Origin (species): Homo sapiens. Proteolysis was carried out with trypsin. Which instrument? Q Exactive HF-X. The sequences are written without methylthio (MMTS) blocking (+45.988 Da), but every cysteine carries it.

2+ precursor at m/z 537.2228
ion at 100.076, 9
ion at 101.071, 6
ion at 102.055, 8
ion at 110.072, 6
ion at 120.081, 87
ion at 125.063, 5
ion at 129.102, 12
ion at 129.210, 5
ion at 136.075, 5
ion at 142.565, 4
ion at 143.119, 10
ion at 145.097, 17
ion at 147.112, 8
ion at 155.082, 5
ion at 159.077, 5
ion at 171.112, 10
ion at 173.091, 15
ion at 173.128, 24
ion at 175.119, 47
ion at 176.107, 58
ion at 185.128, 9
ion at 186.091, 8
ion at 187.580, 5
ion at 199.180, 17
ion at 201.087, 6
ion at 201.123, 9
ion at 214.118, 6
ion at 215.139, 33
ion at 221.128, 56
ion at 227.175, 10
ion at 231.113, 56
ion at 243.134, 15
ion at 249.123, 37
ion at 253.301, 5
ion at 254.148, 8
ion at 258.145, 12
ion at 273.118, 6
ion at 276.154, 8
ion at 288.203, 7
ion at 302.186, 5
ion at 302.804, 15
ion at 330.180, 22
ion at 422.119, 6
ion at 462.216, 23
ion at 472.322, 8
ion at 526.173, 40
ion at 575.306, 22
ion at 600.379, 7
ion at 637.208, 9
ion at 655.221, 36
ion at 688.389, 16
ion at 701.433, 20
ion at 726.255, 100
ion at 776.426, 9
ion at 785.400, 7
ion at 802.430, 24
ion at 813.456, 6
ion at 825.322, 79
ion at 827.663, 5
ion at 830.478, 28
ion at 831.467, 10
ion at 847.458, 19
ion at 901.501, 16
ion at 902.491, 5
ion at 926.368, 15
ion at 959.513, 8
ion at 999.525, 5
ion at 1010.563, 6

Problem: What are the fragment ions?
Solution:
175.119: y1 +R
526.173: y4 +SCD
655.221: y5 +E
726.255: y6 +A
825.322: y7 +V
926.368: y8 +T
249.123: b2 +FT
273.118: y2-NH3
422.119: y3-NH3
637.208: y5-H2O
231.113: b2-H2O
330.180: b3-H2O
221.128: a2
143.119: internal VA-CO
171.112: internal VA
173.091: internal AE-CO
173.128: internal TV-CO
201.087: internal AE
201.123: internal TV
102.055: imm E
120.081: imm F

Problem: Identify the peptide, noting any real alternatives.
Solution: {"FTVAESCDR": "99%"}

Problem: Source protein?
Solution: Transducin-like enhancer protein 3 (TLE3, Q04726), residues 20 to 28.

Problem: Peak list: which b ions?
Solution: b2.

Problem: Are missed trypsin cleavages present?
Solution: Missed sites: 0.

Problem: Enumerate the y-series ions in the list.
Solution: y1, y4, y5, y6, y7 and y8.